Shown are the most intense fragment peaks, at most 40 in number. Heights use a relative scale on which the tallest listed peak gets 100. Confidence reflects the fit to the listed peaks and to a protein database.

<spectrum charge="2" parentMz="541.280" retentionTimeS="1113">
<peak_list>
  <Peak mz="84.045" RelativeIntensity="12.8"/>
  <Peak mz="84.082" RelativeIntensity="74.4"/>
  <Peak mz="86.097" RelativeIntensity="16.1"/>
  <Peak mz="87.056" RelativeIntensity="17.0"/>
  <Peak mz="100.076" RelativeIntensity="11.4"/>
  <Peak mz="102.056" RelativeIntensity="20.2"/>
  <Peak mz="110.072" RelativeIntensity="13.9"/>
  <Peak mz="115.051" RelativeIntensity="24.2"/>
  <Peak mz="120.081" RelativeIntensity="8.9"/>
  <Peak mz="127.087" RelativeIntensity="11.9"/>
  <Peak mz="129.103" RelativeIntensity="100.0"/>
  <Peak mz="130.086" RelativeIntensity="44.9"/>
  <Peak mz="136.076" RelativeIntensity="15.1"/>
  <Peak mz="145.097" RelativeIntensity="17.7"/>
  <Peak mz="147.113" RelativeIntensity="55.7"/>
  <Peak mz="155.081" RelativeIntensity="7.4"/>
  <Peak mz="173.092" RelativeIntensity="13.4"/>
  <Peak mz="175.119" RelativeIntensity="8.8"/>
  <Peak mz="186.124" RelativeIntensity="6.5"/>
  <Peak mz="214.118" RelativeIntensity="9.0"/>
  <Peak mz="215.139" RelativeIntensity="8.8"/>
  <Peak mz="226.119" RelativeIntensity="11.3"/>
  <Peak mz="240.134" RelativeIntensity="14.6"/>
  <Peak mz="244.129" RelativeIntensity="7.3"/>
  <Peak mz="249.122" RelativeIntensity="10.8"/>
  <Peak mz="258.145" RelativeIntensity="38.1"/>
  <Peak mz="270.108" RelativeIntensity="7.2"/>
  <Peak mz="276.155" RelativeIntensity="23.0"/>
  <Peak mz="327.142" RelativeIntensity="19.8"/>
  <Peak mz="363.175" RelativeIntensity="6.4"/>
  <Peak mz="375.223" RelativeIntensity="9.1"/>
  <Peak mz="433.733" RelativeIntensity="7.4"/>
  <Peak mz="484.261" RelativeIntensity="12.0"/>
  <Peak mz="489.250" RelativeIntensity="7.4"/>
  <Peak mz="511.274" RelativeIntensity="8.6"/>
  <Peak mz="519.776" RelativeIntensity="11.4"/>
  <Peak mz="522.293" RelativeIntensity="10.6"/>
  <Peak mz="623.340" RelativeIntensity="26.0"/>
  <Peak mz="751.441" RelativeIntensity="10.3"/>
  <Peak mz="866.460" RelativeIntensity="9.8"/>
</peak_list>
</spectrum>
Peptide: (carb)-ATDKTFVEK
Confidence: high
Modified residues: carbamylation on the N-terminus
Explained intensity: 67%
Backbone bonds with an ion: 8 of 8
From protein: Myosin-10 (MYH10, P35580)
Taxon: Homo sapiens
Order not fixed by the main ion series: none
What each peak is:
imm E-H2O	84.045
imm K-NH3	84.082
a1+	87.056
imm E	102.056
b1+	115.051
imm F	120.081
y1-H2O+	129.103
y1-NH3+	130.086
y1+	147.113
y2-H2O+	258.145
y2+	276.155
y3+	375.223
y7++	433.733
y8++	484.261
y4+	522.293
y5+	623.340
y6+	751.441
y7+	866.460

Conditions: The sample analysed here came from Homo sapiens. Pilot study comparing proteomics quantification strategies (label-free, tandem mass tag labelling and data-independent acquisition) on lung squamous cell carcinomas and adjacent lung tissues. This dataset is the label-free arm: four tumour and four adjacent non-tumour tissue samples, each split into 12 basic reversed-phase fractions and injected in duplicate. The sample: material: lung tissue; clinical group: adjacent non-tumor lung; method: label-free LC-MS/MS, Q Exactive, basic reversed-phase fractionation; fraction: bRPLC fraction 10. The digest was prepared with trypsin. Fragmentation method: HCD.